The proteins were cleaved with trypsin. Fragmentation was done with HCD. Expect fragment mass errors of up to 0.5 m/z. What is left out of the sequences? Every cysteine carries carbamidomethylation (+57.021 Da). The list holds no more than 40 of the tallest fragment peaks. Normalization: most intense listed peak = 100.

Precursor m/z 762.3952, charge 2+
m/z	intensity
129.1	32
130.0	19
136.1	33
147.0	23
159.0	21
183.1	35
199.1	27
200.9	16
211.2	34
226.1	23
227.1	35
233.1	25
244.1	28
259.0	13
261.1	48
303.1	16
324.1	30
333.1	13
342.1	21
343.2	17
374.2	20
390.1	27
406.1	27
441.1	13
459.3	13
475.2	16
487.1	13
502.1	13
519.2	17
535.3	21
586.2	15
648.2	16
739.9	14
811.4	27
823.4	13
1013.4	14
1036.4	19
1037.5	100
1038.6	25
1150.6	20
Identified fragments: 129.1 is y1-H2O, 147.0 is y1, 233.1 is a2, 261.1 is b2, 374.2 is b3, 406.1 is y3 or y6(2+), 459.3 is a4, 487.1 is b4, 519.2 is y8(2+), 535.3 is y4, 648.2 is y5, 811.4 is y6, 1037.5 is y8, 1038.6 is y8+i, 1150.6 is y9
Sequences that fit:
* YPILPEYLQ[+0.9840]CVK [confident, 99%]
Formula: C72H110N14O20S
Monoisotopic mass: 1522.7742 Da
Error: +1.1 ppm
Precursor neutral mass: 1522.776 Da